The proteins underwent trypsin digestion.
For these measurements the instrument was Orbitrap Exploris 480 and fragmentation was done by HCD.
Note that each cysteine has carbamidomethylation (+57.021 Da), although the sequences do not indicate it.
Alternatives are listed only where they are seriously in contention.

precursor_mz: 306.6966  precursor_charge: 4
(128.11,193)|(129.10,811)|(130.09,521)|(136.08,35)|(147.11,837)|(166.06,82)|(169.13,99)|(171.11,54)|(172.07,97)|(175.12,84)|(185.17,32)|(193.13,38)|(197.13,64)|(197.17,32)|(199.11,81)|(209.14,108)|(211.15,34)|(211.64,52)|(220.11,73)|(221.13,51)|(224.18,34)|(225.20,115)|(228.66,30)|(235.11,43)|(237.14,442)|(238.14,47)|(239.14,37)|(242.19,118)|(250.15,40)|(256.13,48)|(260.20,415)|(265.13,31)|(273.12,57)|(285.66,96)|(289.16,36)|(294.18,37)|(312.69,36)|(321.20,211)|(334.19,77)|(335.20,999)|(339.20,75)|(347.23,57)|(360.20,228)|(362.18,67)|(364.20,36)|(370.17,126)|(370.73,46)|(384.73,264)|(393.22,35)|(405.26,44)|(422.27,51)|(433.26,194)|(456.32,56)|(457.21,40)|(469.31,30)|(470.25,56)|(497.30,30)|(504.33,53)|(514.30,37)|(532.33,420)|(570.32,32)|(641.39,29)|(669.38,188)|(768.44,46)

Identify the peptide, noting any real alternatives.
VHVPVHVPVIK
Probability: 99%

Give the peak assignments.
mz,ion
129.10,y1-H2O
130.09,y1-NH3
147.11,y1
169.13,int(VP-CO)
197.13,int(VP)
209.14,a2
228.66,y4++
237.14,b2
242.19,y2-H2O
260.20,y2
334.19,int(HVP)
335.20,b6++
384.73,b7++
405.26,a4
433.26,b4
456.32,y4
504.33,a5
532.33,b5
641.39,a6
669.38,b6

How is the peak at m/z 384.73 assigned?
The signal at m/z 384.73 corresponds to b7++, namely the first 7 residues (VHVPVHV), charge 2+.

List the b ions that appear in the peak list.
b2, b4, b5, b6 and b7.